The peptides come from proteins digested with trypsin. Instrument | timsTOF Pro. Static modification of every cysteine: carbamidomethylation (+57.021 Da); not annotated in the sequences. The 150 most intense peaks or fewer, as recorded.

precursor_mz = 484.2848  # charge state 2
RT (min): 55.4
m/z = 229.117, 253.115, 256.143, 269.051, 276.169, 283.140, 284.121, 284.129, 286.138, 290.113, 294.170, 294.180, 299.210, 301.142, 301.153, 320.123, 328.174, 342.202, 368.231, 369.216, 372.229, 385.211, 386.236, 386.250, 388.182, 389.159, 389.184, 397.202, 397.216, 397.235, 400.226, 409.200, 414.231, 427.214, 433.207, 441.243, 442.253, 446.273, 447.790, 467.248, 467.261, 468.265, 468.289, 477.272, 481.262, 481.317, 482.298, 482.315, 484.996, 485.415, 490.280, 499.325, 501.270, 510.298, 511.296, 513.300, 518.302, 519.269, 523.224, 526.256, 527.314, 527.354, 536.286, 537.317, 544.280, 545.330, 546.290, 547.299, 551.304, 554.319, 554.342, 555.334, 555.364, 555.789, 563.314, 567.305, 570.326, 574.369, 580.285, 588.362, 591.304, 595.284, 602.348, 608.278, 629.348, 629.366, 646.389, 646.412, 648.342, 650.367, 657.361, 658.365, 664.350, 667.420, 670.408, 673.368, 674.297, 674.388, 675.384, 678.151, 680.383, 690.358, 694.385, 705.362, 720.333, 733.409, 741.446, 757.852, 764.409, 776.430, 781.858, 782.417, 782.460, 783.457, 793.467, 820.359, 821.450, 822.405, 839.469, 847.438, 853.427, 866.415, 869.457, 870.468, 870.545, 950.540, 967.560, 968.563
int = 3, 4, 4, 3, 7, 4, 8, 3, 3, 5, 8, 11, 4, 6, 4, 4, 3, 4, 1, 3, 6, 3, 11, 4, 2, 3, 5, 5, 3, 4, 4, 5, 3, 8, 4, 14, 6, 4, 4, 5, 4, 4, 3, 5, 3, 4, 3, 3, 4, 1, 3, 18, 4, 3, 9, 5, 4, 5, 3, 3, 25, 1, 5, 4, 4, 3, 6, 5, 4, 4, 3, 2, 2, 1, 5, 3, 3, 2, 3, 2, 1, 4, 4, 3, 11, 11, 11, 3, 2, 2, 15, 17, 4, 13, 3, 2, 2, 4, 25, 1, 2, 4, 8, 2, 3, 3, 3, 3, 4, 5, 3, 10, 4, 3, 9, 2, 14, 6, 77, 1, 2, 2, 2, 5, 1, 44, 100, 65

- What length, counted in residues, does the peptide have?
  Residue count: 8.

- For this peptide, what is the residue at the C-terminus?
  K, that is, lysine.

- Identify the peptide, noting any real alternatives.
  KGDLIFFK (99%)

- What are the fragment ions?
  276.169  y(2)-H2O
283.140  b(3)-H2O
284.121  b(3)-NH3
286.138  int. GDL
294.180  y(2)
301.153  b(3)
342.202  int. DLI
397.202  b(4)-NH3
414.231  b(4)
441.243  y(3)
499.325  a(5)
510.298  b(5)-NH3
527.314  b(5)
537.317  y(4)-NH3
554.342  y(4)
646.389  a(6)
657.361  b(6)-NH3
667.420  y(5)
674.388  b(6)
782.460  y(6)
783.457  y(6) M+1
793.467  a(7)
821.450  b(7)
839.469  y(7)
967.560  prec
968.563  prec M+1

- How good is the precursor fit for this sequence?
  The m/z should be 484.2842 in theory, so the error is +1.2 ppm.

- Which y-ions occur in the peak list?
  y2, y3, y4, y5, y6 and y7.

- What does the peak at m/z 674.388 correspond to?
  m/z 674.388, ion b(6), the first 6 residues (KGDLIF), charge 1+.

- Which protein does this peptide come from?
  Uncharacterized protein (BKM63_10915, A0A1J7CKQ3), residues 423 to 430 (not unique: other genes encoding it, 3).